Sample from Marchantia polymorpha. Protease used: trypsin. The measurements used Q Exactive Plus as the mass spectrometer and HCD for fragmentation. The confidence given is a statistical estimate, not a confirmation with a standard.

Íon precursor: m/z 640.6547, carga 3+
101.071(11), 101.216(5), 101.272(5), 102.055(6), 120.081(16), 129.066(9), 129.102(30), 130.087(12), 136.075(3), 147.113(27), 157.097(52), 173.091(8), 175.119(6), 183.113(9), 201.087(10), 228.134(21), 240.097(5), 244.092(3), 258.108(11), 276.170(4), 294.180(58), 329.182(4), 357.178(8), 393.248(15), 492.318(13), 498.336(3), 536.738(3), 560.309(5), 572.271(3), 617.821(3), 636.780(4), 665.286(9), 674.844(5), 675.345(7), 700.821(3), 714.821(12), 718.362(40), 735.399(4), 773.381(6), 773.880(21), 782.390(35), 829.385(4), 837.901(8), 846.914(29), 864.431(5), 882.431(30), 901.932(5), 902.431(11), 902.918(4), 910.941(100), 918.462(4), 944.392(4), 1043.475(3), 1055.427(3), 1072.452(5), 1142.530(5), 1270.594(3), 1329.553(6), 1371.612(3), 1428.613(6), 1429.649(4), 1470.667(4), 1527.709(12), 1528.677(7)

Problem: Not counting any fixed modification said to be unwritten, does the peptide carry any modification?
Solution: No modifications to list.

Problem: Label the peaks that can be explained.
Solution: y1 +K (147.113); y2 +F (294.180); y3 +V (393.248); y4 +V (492.318); y6 +QD (735.399); y9²⁺ +RVE (560.309); y10²⁺ +D (617.821); y11²⁺ +N (674.844); y12²⁺ +S (718.362); y13²⁺ +Q (782.390); y14²⁺ +E (846.914); y15²⁺ +A (882.431); y16²⁺ +G (910.941); b2 +VG (157.097); b3 +A (228.134); b4 +E (357.178); b6 +QS (572.271); b13²⁺ (714.821); b14 +V (1527.709); y1-NH3 (130.087); y2-H2O (276.170); y13-H2O²⁺ (773.381); y13-NH3²⁺ (773.880); y14-H2O²⁺ (837.901); y16-H2O²⁺ (901.932); y16-NH3²⁺ (902.431); a2 (129.102); a4 (329.182); internal-GA (129.066); internal-AE-CO (173.091); internal-AE (201.087); internal-EQ-H2O (240.097); internal-QD (244.092); internal-EQ (258.108); immonium Q (101.071); immonium E (102.055); immonium F (120.081); y11²⁺ M+1 (675.345)

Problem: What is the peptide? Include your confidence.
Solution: VGAEQSNDRVEQDVVFK (prob. 0.99)

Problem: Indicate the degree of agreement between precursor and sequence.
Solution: The calculated m/z comes out at 640.6534, for an error of +2.0 ppm.

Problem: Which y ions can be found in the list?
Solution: y1, y2, y3, y4, y6, y9, y10, y11, y12, y13, y14, y15 and y16.

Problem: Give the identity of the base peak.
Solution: m/z 910.941, ion y16²⁺, the last 16 residues (GAEQSNDRVEQDVVFK), charge 2+.

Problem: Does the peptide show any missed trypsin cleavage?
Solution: 1 missed, following R9.